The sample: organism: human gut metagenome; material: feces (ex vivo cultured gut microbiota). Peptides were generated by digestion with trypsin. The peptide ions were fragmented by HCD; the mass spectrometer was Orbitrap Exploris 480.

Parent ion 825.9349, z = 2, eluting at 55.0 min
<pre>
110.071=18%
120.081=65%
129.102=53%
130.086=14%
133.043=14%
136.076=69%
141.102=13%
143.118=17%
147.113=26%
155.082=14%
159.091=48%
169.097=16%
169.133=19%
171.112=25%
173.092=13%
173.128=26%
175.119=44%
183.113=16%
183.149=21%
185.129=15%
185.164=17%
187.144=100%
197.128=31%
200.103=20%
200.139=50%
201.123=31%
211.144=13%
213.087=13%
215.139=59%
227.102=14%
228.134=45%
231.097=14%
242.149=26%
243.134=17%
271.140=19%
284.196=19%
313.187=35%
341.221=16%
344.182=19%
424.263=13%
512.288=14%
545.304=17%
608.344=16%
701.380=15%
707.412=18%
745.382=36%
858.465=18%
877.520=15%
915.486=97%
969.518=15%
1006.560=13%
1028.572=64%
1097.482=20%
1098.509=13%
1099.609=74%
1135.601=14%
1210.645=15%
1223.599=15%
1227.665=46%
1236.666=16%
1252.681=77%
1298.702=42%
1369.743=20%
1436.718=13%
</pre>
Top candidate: TIEATEEAVVNSLFK
Match probability: 99%
Not ruled out: none close
Modifications: none | Chemical formula: C73H119N17O26 | Monoisotopic mass: 1649.8512 Da | Error: +2.4 ppm | Matched intensity: 28% | Precursor neutral mass: 1649.855 Da | Cleavage: one end was not made by the enzyme | Order not fixed by the main ion series: T1-I2, A8-V9, N11-F14
Peak identities: {"a2": 187.144, "imm(F)": 120.081, "b2": 215.139, "y1-H2O": 129.102, "internal VVN": 313.187, "b2-H2O": 197.128, "y1": 147.113, "b3": 344.182, "y6": 707.412, "y5": 608.344, "y11": 1236.666, "y8": 877.520, "y1-NH3": 130.086, "y10": 1135.601, "y9": 1006.560, "y13": 1436.718}